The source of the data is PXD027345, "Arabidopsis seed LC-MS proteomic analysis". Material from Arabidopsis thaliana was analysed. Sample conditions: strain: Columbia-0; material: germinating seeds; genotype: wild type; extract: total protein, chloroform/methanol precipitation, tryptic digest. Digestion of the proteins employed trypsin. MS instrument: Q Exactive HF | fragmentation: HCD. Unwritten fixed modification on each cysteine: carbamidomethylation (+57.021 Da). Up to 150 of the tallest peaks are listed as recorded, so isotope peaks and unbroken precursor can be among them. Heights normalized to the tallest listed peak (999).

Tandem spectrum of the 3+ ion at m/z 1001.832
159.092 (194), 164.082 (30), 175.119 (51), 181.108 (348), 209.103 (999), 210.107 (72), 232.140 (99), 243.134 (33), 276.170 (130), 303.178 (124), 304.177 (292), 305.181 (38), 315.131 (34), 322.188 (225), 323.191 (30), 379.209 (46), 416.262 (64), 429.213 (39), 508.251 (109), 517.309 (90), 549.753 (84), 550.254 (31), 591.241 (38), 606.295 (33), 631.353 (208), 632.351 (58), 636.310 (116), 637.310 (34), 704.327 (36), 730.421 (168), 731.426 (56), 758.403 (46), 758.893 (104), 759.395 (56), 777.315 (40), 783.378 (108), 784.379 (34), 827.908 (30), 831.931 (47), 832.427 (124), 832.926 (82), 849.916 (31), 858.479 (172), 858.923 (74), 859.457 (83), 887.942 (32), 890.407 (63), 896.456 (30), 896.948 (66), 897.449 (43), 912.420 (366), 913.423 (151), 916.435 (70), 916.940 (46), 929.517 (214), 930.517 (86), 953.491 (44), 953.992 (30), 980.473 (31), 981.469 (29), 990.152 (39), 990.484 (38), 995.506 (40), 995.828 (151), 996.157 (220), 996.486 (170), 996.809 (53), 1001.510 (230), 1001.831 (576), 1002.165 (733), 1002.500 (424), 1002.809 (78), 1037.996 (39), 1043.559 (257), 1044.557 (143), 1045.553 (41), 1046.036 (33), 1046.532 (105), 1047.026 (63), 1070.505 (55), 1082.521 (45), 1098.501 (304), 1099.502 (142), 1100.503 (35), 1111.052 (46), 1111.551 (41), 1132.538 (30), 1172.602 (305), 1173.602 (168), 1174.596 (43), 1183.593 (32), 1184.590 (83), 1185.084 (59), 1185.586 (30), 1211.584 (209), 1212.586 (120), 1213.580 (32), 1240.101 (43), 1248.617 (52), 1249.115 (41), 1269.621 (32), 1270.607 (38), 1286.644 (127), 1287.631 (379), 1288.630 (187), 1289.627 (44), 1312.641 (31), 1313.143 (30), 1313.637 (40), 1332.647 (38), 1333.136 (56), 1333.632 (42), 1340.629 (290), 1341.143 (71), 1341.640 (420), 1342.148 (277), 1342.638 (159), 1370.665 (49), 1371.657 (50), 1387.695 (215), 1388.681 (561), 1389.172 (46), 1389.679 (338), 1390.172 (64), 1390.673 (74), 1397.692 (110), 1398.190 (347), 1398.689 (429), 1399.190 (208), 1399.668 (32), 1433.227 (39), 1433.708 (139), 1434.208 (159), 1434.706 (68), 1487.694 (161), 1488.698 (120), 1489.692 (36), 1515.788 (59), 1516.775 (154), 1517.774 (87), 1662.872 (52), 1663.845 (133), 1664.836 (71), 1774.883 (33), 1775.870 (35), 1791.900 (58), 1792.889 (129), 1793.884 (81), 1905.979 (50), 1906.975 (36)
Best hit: HAIGEQFEWIEFKTN[Deamidated]ENAQVNTLAGR
Reliability: high
Elemental formula: C133H199N37O43; Matched intensity: 88%; Bond coverage: 25 of 25; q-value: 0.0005; Organism: Arabidopsis thaliana; Precursor neutral mass: 3002.474 Da; Residues the ladder does not order: none
Fragment matches:
209.103,b2+
1002.165,precursor+++ M+1
1001.831,precursor+++
1388.681,y13+
1398.689,y24++ M+1
1002.500,precursor+++ M+2
1341.640,y23++
1287.631,y12+
912.420,b8+
181.108,a2+
1398.190,y24++
1389.679,y13+ M+1
1172.602,y11+
1098.501,b9+
304.177,b3-H2O+
1340.629,b11+
1342.148,y23++ M+1
1043.559,y10+
322.188,b3+
996.157,precursor-H2O+++ M+1
929.517,y9+
1211.584,b10+
631.353,y6+
1399.190,y24++ M+2
159.092,immonium W
1288.630,y12+ M+1
858.479,y8+
996.486,precursor-H2O+++ M+2
730.421,y7+
1173.602,y11+ M+1
1487.694,b12+
1434.208,y25++ M+1
1342.638,y23++ M+2
1516.775,y14+
913.423,b8+ M+1
995.828,precursor-H2O+++
1044.557,y10+ M+1
1099.502,b9+ M+1
1433.708,y25++
1663.845,y15+
276.170,FK internal
1792.889,y16+
832.427,y15++
303.178,y3+
1212.586,b10+ M+1
1488.698,b12+ M+1
636.310,b6+
508.251,b5+
783.378,b7+
1046.532,y18++
758.893,y14++
232.140,y2+
517.309,y5+
1517.774,y14+ M+1
930.517,y9+ M+1
549.753,b9++
1184.590,y20++
832.926,y15++ M+1
1793.884,y16+ M+1
858.923,b14++
1390.673,y13+ M+2
210.107,b2+ M+1
1664.836,y15+ M+1
916.435,b15++
1434.706,y25++ M+2
896.948,y16++
416.262,y4+
1047.026,y18++ M+1
1185.084,y20++ M+1
632.351,y6+ M+1
731.426,y7+ M+1
759.395,y14++ M+1
1070.505,a9+
1248.617,y21++
175.119,y1+
1905.979,y17+
1371.657,y13-NH3+
1370.665,y13-H2O+
379.209,b4+
916.940,b15++ M+1
1111.052,y19++
953.491,y17++
1289.627,y12+ M+2
897.449,y16++ M+1
1240.101,y21-NH3++
1174.596,y11+ M+2
1045.553,y10+ M+2
1111.551,y19++ M+1
1249.115,y21++ M+1
1313.637,a11+ M+1
429.213,EWI internal
1332.647,y23-H2O++
1270.607,y12-NH3+
305.181,b3-H2O+ M+1
1489.692,b12+ M+2
1906.975,y17+ M+1
1100.503,b9+ M+2
637.310,b6+ M+1
784.379,b7+ M+1
315.131,GEQ internal
606.295,b10++
243.134,IE internal
1774.883,y16-H2O+
1269.621,y12-H2O+
1213.580,b10+ M+2
887.942,y16-H2O++
1183.593,a10+
550.254,b9++ M+1
849.916,b14-H2O++
1312.641,a11+
953.992,y17++ M+1
1185.586,y20++ M+2
323.191,b3+ M+1